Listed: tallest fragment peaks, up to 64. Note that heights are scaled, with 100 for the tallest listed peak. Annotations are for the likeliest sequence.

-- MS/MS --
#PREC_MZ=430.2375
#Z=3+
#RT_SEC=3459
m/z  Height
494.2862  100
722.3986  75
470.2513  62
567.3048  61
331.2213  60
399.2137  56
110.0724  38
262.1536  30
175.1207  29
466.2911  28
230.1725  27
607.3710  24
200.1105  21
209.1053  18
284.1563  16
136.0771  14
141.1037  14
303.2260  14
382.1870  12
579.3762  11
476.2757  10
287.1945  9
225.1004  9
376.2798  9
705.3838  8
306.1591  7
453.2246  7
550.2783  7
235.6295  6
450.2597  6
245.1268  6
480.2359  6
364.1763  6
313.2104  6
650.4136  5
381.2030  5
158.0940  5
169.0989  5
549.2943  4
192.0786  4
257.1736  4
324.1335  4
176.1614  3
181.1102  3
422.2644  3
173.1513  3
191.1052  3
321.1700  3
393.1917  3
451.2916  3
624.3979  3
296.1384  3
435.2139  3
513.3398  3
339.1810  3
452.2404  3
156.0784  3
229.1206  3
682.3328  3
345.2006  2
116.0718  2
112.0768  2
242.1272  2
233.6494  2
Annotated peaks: y1 at 175.12 | y2 at 262.15 | y3 at 399.21 | y3(2+) at 200.11 | y4 at 470.25 | y4(2+) at 235.63 | y5 at 567.30 | y5(2+) at 284.16 | y6 at 682.33 | b1 at 331.22 | b2 at 494.29 | b3 at 607.37 | b4 at 722.40 | y1-17 at 158.09 | y2-17 at 245.13 | y3-18 at 381.20 | y3-17 at 382.19 | y3-18(2+) at 191.11 | y4-18 at 452.24 | y4-17 at 453.22 | y5-18 at 549.29 | y5-17 at 550.28 | b2-18 at 476.28 | a1 at 303.23 | a2 at 466.29 | a3 at 579.38 | internal PA-28 at 141.10 | internal PA at 169.10 | internal AH-28 at 181.11 | internal AH at 209.11 | internal HS at 225.10 | internal LD at 229.12 | internal AHS at 296.14 | internal PAH at 306.16 | internal PAHS at 393.19 | immonium H at 110.07 | immonium Y at 136.08 | cleaved tag at 230.17
Assignment: [TMT6plex]-TYLDPAHSR (confident)
Modifications: a TMT 6/10/11-plex tag on the N-terminus | Chemical formula: C54[13C]4H90N15[15N]O17 | Explained intensity: 88% | Cleavages seen: 8 of 8 | Taxon: Desulfitobacterium hafniense | Measured neutral mass: 1287.691 Da | Order not fixed by the main ion series: none

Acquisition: The sample derives from Desulfitobacterium hafniense DCB-2. Conditions of this sample: strain: DCB-2; material: cells; extract: OFF-Gel peptide fraction; fraction: 10. Protease: trypsin. Peptides were fragmented with HCD and the spectra were recorded on Orbitrap Fusion Lumos.